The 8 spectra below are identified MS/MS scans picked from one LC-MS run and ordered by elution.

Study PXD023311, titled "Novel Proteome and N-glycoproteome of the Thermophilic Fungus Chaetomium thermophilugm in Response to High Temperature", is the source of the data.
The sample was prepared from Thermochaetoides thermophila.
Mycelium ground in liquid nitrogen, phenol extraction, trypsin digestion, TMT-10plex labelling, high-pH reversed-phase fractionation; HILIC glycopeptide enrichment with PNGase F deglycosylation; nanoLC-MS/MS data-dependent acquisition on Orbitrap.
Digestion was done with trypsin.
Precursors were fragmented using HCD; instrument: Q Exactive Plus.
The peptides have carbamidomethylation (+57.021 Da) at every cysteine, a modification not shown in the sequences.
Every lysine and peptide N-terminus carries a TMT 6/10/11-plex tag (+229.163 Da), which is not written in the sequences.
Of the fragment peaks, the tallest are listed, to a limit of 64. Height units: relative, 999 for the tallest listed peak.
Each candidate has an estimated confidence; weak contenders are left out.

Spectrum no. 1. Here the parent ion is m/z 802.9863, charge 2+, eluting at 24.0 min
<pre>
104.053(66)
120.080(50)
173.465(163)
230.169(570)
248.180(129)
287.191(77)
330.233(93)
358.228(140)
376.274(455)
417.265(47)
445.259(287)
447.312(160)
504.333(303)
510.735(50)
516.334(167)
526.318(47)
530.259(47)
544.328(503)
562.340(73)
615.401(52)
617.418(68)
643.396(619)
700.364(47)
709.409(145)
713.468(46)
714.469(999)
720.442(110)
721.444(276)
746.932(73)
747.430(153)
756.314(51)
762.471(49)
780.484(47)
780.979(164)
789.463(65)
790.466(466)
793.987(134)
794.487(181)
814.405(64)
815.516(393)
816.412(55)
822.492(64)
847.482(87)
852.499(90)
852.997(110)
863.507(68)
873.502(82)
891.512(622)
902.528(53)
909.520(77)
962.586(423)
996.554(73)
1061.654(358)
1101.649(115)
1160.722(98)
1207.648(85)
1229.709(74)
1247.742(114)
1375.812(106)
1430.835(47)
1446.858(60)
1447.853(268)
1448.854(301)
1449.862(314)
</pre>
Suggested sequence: GASVVFTPIQK (90%)
Assigned peaks:
<pre>
104.053(66) = n/a
120.080(50) = F immonium
173.465(163) = n/a
230.169(570) = intact tag
248.180(129) = n/a
287.191(77) = b1
330.233(93) = a2
358.228(140) = b2
376.274(455) = y1
417.265(47) = a3
445.259(287) = b3
447.312(160) = n/a
504.333(303) = y2
510.735(50) = n/a
516.334(167) = a4
526.318(47) = b4-H2O
530.259(47) = n/a
544.328(503) = b4
562.340(73) = n/a
615.401(52) = a5
617.418(68) = y3
643.396(619) = b5
700.364(47) = n/a
709.409(145) = n/a
713.468(46) = n/a
714.469(999) = y4
720.442(110) = n/a
721.444(276) = n/a
746.932(73) = n/a
747.430(153) = n/a
756.314(51) = n/a
762.471(49) = a6
780.484(47) = n/a
780.979(164) = n/a
789.463(65) = n/a
790.466(466) = b6
793.987(134) = p-H2O++
794.487(181) = p-H2O++ 13C
814.405(64) = n/a
815.516(393) = y5
816.412(55) = n/a
822.492(64) = n/a
847.482(87) = n/a
852.499(90) = n/a
852.997(110) = n/a
863.507(68) = n/a
873.502(82) = b7-H2O
891.512(622) = b7
902.528(53) = n/a
909.520(77) = n/a
962.586(423) = y6
996.554(73) = n/a
1061.654(358) = y7
1101.649(115) = b9
1160.722(98) = y8
1207.648(85) = n/a
1229.709(74) = b10
1247.742(114) = n/a
1375.812(106) = n/a
1430.835(47) = n/a
1446.858(60) = n/a
1447.853(268) = n/a
1448.854(301) = n/a
1449.862(314) = n/a
</pre>

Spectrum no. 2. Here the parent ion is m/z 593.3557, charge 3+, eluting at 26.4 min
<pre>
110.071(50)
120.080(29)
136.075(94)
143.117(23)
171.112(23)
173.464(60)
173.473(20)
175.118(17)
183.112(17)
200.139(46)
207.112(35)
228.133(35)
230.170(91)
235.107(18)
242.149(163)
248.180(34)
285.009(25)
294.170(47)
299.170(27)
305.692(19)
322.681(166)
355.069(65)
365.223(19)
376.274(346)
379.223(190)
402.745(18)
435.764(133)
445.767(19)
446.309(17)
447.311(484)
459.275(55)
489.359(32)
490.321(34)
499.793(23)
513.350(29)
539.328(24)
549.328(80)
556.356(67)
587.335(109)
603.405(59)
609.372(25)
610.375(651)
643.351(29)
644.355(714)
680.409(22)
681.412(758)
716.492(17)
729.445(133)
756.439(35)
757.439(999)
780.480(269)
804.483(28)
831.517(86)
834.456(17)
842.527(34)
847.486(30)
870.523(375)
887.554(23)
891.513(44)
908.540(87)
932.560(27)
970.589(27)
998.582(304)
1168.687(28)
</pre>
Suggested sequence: TGAQGLLQVAYAK (99%)
Assigned peaks:
<pre>
110.071(50) = n/a
120.080(29) = n/a
136.075(94) = Y immonium
143.117(23) = int GL-CO
171.112(23) = int GL
173.464(60) = n/a
173.473(20) = n/a
175.118(17) = n/a
183.112(17) = n/a
200.139(46) = int QV-CO
207.112(35) = int AY-CO
228.133(35) = int QV
230.170(91) = intact tag
235.107(18) = int AY
242.149(163) = int LQ
248.180(34) = n/a
285.009(25) = n/a
294.170(47) = n/a
299.170(27) = int QGL
305.692(19) = y3++
322.681(166) = n/a
355.069(65) = n/a
365.223(19) = n/a
376.274(346) = y1
379.223(190) = n/a
402.745(18) = n/a
435.764(133) = n/a
445.767(19) = n/a
446.309(17) = n/a
447.311(484) = y2
459.275(55) = b3
489.359(32) = n/a
490.321(34) = n/a
499.793(23) = n/a
513.350(29) = n/a
539.328(24) = n/a
549.328(80) = n/a
556.356(67) = n/a
587.335(109) = b4
603.405(59) = n/a
609.372(25) = n/a
610.375(651) = y3
643.351(29) = n/a
644.355(714) = b5
680.409(22) = n/a
681.412(758) = y4
716.492(17) = n/a
729.445(133) = a6
756.439(35) = n/a
757.439(999) = b6
780.480(269) = y5
804.483(28) = n/a
831.517(86) = n/a
834.456(17) = n/a
842.527(34) = a7
847.486(30) = n/a
870.523(375) = b7
887.554(23) = n/a
891.513(44) = y6-NH3
908.540(87) = y6
932.560(27) = n/a
970.589(27) = a8
998.582(304) = b8
1168.687(28) = b10
</pre>

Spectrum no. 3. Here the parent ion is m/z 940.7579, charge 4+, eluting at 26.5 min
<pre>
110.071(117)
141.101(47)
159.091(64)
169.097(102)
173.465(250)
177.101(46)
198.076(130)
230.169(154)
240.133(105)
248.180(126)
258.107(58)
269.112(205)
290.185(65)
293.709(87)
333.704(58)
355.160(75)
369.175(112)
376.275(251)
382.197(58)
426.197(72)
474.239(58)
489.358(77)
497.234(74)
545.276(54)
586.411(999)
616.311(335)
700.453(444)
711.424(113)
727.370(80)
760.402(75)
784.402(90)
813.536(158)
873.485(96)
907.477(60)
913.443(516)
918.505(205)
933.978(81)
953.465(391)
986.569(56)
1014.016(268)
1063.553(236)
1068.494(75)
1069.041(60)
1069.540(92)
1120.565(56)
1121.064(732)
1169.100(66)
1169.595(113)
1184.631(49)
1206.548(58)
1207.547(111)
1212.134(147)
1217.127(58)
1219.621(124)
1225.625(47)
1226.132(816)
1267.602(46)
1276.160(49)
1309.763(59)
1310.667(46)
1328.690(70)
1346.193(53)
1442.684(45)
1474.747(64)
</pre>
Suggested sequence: EDAAPAEPAADSSEVKVDPLPAAEGALNPIK (99%)
Assigned peaks:
<pre>
110.071(117) = n/a
141.101(47) = int AP-CO
159.091(64) = n/a
169.097(102) = int AP
173.465(250) = n/a
177.101(46) = n/a
198.076(130) = n/a
230.169(154) = intact tag
240.133(105) = int AAP
248.180(126) = n/a
258.107(58) = int DAA
269.112(205) = n/a
290.185(65) = n/a
293.709(87) = y3++
333.704(58) = n/a
355.160(75) = int DAAP
369.175(112) = int APAE
376.275(251) = y1
382.197(58) = n/a
426.197(72) = int PAAEG
474.239(58) = b2
489.358(77) = y2
497.234(74) = int PAAEGA
545.276(54) = b3
586.411(999) = y3
616.311(335) = b4
700.453(444) = y4
711.424(113) = n/a
727.370(80) = n/a
760.402(75) = n/a
784.402(90) = b6
813.536(158) = y5
873.485(96) = n/a
907.477(60) = n/a
913.443(516) = b7
918.505(205) = n/a
933.978(81) = n/a
953.465(391) = n/a
986.569(56) = n/a
1014.016(268) = b16++
1063.553(236) = b17++
1068.494(75) = n/a
1069.041(60) = n/a
1069.540(92) = n/a
1120.565(56) = n/a
1121.064(732) = b18++
1169.100(66) = n/a
1169.595(113) = b19++
1184.631(49) = n/a
1206.548(58) = n/a
1207.547(111) = n/a
1212.134(147) = n/a
1217.127(58) = b20-H2O++
1219.621(124) = n/a
1225.625(47) = n/a
1226.132(816) = b20++
1267.602(46) = b11
1276.160(49) = n/a
1309.763(59) = y11
1310.667(46) = n/a
1328.690(70) = n/a
1346.193(53) = n/a
1442.684(45) = n/a
1474.747(64) = n/a
</pre>

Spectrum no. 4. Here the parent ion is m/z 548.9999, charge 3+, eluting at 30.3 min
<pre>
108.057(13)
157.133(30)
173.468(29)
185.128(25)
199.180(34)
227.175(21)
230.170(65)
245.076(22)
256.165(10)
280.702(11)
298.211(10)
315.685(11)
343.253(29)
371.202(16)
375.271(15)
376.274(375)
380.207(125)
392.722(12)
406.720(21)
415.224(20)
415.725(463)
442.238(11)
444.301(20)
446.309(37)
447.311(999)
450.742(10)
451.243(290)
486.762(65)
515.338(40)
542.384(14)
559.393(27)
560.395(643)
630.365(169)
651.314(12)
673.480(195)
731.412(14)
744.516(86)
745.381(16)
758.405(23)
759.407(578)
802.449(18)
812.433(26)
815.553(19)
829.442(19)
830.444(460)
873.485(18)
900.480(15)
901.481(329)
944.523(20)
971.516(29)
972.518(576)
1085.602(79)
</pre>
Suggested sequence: ITADEAAALLAK (99%)
Assigned peaks:
<pre>
108.057(13) = n/a
157.133(30) = int AL-CO
173.468(29) = n/a
185.128(25) = int AL
199.180(34) = int LL-CO
227.175(21) = int LL
230.170(65) = intact tag
245.076(22) = int DE
256.165(10) = int AAL
280.702(11) = y3++
298.211(10) = int ALL
315.685(11) = n/a
343.253(29) = b1
371.202(16) = n/a
375.271(15) = n/a
376.274(375) = y1
380.207(125) = n/a
392.722(12) = n/a
406.720(21) = n/a
415.224(20) = n/a
415.725(463) = n/a
442.238(11) = n/a
444.301(20) = b2
446.309(37) = n/a
447.311(999) = y2
450.742(10) = n/a
451.243(290) = n/a
486.762(65) = n/a
515.338(40) = b3
542.384(14) = y3-H2O
559.393(27) = n/a
560.395(643) = y3
630.365(169) = b4
651.314(12) = n/a
673.480(195) = y4
731.412(14) = a5
744.516(86) = y5
745.381(16) = n/a
758.405(23) = n/a
759.407(578) = b5
802.449(18) = a6
812.433(26) = b6-H2O
815.553(19) = y6
829.442(19) = n/a
830.444(460) = b6
873.485(18) = a7
900.480(15) = n/a
901.481(329) = b7
944.523(20) = a8
971.516(29) = n/a
972.518(576) = b8
1085.602(79) = b9
</pre>

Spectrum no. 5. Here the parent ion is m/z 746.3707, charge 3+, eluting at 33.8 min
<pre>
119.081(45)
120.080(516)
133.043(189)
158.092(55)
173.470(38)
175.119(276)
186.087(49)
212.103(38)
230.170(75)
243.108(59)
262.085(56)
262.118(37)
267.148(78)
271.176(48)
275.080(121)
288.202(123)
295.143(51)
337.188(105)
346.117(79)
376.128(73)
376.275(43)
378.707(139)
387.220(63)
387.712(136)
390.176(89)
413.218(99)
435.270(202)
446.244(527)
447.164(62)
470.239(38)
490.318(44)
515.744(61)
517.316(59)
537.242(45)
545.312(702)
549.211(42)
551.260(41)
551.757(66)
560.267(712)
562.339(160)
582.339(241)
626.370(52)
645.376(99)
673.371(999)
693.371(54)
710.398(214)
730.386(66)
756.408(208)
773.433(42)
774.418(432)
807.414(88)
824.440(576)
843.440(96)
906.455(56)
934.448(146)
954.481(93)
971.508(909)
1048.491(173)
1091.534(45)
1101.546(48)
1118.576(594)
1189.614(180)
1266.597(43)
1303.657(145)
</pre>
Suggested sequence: TDVQTCNAFFNQFFIR (99%)
Assigned peaks:
<pre>
119.081(45) = n/a
120.080(516) = F immonium
133.043(189) = C(cam) immonium
158.092(55) = y1-NH3
173.470(38) = n/a
175.119(276) = y1
186.087(49) = int NA
212.103(38) = n/a
230.170(75) = intact tag
243.108(59) = int NQ
262.085(56) = int TC
262.118(37) = int FN
267.148(78) = int FF-CO
271.176(48) = y2-NH3
275.080(121) = int CN
288.202(123) = y2
295.143(51) = int FF
337.188(105) = n/a
346.117(79) = int CNA
376.128(73) = int TCN
376.275(43) = n/a
378.707(139) = n/a
387.220(63) = n/a
387.712(136) = n/a
390.176(89) = int FNQ
413.218(99) = n/a
435.270(202) = y3
446.244(527) = b2
447.164(62) = int TCNA
470.239(38) = n/a
490.318(44) = n/a
515.744(61) = n/a
517.316(59) = a3
537.242(45) = int FFNQ
545.312(702) = b3
549.211(42) = n/a
551.260(41) = n/a
551.757(66) = n/a
560.267(712) = n/a
562.339(160) = n/a
582.339(241) = y4
626.370(52) = n/a
645.376(99) = a4
673.371(999) = b4
693.371(54) = y5-NH3
710.398(214) = y5
730.386(66) = n/a
756.408(208) = b5-H2O
773.433(42) = n/a
774.418(432) = b5
807.414(88) = y6-NH3
824.440(576) = y6
843.440(96) = n/a
906.455(56) = a6
934.448(146) = b6
954.481(93) = y7-NH3
971.508(909) = y7
1048.491(173) = b7
1091.534(45) = n/a
1101.546(48) = y8-NH3
1118.576(594) = y8
1189.614(180) = y9
1266.597(43) = b9
1303.657(145) = y10
</pre>

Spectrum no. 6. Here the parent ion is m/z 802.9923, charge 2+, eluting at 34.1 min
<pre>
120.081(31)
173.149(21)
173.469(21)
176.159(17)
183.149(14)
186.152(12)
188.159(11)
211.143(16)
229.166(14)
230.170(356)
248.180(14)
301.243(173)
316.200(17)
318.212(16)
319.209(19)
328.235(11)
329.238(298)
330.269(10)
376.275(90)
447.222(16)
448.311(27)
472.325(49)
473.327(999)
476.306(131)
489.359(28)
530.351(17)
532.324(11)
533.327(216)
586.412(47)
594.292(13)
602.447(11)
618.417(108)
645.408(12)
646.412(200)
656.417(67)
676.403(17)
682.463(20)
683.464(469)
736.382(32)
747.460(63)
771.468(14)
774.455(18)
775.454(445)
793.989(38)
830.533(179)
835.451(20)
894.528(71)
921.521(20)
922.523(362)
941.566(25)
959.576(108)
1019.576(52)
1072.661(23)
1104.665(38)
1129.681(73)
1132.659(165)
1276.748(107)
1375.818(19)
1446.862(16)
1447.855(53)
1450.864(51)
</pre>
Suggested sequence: VFGIEFPLPK (99%)
Assigned peaks:
<pre>
120.081(31) = F immonium
173.149(21) = n/a
173.469(21) = n/a
176.159(17) = n/a
183.149(14) = int PL-CO
186.152(12) = n/a
188.159(11) = n/a
211.143(16) = int PL
229.166(14) = n/a
230.170(356) = intact tag
248.180(14) = n/a
301.243(173) = a1
316.200(17) = n/a
318.212(16) = n/a
319.209(19) = n/a
328.235(11) = n/a
329.238(298) = b1
330.269(10) = n/a
376.275(90) = y1
447.222(16) = int FGIE
448.311(27) = a2
472.325(49) = n/a
473.327(999) = y2
476.306(131) = b2
489.359(28) = n/a
530.351(17) = n/a
532.324(11) = n/a
533.327(216) = b3
586.412(47) = y3
594.292(13) = n/a
602.447(11) = n/a
618.417(108) = a4
645.408(12) = n/a
646.412(200) = b4
656.417(67) = n/a
676.403(17) = n/a
682.463(20) = n/a
683.464(469) = y4
736.382(32) = n/a
747.460(63) = a5
771.468(14) = n/a
774.455(18) = n/a
775.454(445) = b5
793.989(38) = p-H2O++
830.533(179) = y5
835.451(20) = n/a
894.528(71) = a6
921.521(20) = n/a
922.523(362) = b6
941.566(25) = y6-H2O
959.576(108) = y6
1019.576(52) = b7
1072.661(23) = y7
1104.665(38) = a8
1129.681(73) = y8
1132.659(165) = b8
1276.748(107) = y9
1375.818(19) = n/a
1446.862(16) = n/a
1447.855(53) = n/a
1450.864(51) = n/a
</pre>

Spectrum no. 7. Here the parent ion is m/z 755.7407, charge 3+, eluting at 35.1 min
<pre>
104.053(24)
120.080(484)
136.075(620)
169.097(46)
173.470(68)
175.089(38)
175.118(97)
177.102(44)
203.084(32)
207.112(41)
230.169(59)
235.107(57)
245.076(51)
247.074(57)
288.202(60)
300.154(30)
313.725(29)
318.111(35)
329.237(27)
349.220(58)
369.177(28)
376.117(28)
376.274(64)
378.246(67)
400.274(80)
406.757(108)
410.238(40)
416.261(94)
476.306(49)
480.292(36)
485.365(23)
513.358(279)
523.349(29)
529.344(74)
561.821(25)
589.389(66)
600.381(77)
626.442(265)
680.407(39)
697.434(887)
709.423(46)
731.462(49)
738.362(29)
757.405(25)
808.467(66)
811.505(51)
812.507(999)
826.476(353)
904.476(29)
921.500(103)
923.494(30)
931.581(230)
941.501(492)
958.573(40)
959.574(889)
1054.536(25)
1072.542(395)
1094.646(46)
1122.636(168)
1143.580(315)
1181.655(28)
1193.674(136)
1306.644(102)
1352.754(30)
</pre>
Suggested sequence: GLILEGFYAMDEPALQIR (99%)
Assigned peaks:
<pre>
104.053(24) = M immonium
120.080(484) = F immonium
136.075(620) = Y immonium
169.097(46) = int PA
173.470(68) = n/a
175.089(38) = int AM-CO
175.118(97) = y1
177.102(44) = n/a
203.084(32) = int AM
207.112(41) = int YA-CO
230.169(59) = intact tag
235.107(57) = int YA
245.076(51) = int DE
247.074(57) = int MD
288.202(60) = y2
300.154(30) = int LEG
313.725(29) = n/a
318.111(35) = int AMD
329.237(27) = n/a
349.220(58) = y6++
369.177(28) = n/a
376.117(28) = int MDE
376.274(64) = n/a
378.246(67) = n/a
400.274(80) = b2
406.757(108) = n/a
410.238(40) = int PALQ
416.261(94) = y3
476.306(49) = n/a
480.292(36) = n/a
485.365(23) = a3
513.358(279) = b3
523.349(29) = n/a
529.344(74) = y4
561.821(25) = n/a
589.389(66) = n/a
600.381(77) = y5
626.442(265) = b4
680.407(39) = y6-NH3
697.434(887) = y6
709.423(46) = n/a
731.462(49) = n/a
738.362(29) = n/a
757.405(25) = n/a
808.467(66) = y7-H2O
811.505(51) = n/a
812.507(999) = b6
826.476(353) = y7
904.476(29) = n/a
921.500(103) = n/a
923.494(30) = y8-H2O
931.581(230) = a7
941.501(492) = y8
958.573(40) = n/a
959.574(889) = b7
1054.536(25) = y9-H2O
1072.542(395) = y9
1094.646(46) = a8
1122.636(168) = b8
1143.580(315) = y10
1181.655(28) = n/a
1193.674(136) = b9
1306.644(102) = y11
1352.754(30) = n/a
</pre>
Probable second peptide in the scan: VFIPDWFK (2+, m/z 755.45): y1 376.27, b2 476.31, b3 589.39, y3 709.42, y5 921.50, y7 1181.66

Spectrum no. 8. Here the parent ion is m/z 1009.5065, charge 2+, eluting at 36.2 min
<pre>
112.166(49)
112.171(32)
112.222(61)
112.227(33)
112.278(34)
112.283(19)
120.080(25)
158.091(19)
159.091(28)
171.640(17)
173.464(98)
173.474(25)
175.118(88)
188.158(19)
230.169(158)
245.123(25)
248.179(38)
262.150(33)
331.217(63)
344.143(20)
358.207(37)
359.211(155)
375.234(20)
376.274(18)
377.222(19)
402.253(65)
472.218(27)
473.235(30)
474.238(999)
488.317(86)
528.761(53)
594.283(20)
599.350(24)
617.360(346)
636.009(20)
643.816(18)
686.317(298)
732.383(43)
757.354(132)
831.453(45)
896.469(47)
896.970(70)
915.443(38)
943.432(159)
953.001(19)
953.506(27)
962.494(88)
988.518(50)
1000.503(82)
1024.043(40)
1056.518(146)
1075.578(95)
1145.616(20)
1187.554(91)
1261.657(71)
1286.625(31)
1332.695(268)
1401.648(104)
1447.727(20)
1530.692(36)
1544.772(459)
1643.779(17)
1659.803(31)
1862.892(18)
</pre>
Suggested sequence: EDPDAWLMVDEILSR (99%)
Assigned peaks:
<pre>
112.166(49) = n/a
112.171(32) = n/a
112.222(61) = n/a
112.227(33) = n/a
112.278(34) = n/a
112.283(19) = n/a
120.080(25) = n/a
158.091(19) = y1-NH3
159.091(28) = W immonium
171.640(17) = n/a
173.464(98) = n/a
173.474(25) = n/a
175.118(88) = y1
188.158(19) = n/a
230.169(158) = intact tag
245.123(25) = y2-NH3
248.179(38) = n/a
262.150(33) = y2
331.217(63) = a1
344.143(20) = int VDE
358.207(37) = y3-NH3
359.211(155) = b1
375.234(20) = y3
376.274(18) = n/a
377.222(19) = n/a
402.253(65) = n/a
472.218(27) = n/a
473.235(30) = y8-NH3++
474.238(999) = b2
488.317(86) = y4
528.761(53) = n/a
594.283(20) = n/a
599.350(24) = y5-H2O
617.360(346) = y5
636.009(20) = n/a
643.816(18) = n/a
686.317(298) = b4
732.383(43) = y6
757.354(132) = b5
831.453(45) = y7
896.469(47) = n/a
896.970(70) = n/a
915.443(38) = a6
943.432(159) = b6
953.001(19) = n/a
953.506(27) = n/a
962.494(88) = y8
988.518(50) = n/a
1000.503(82) = p-H2O++
1024.043(40) = n/a
1056.518(146) = b7
1075.578(95) = y9
1145.616(20) = n/a
1187.554(91) = b8
1261.657(71) = y10
1286.625(31) = b9
1332.695(268) = y11
1401.648(104) = b10
1447.727(20) = y12
1530.692(36) = b11
1544.772(459) = y13
1643.779(17) = b12
1659.803(31) = y14
1862.892(18) = n/a
</pre>